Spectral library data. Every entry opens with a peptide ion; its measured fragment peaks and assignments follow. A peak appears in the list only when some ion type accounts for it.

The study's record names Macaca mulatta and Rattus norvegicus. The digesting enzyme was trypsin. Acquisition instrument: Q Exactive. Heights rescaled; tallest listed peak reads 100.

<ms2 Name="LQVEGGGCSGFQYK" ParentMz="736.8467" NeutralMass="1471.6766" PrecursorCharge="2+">
<mz>129.102 130.086 136.075 147.112 225.122 242.149 310.175 341.218 421.208 729.346 832.351 946.407 1003.423 1132.460 1231.536</mz>
<intensity>31 8 15 21 19 100 6 9 5 5 6 6 35 21 37</intensity>
<label>"y1-H2O" "y1-NH3" "imm Y" "y1" "b2-NH3" "b2" "y2" "b3" "y3-NH3" "y6" "y7" "y9" "y10" "y11" "y12"</label>
</ms2>
Probability correct: 0.99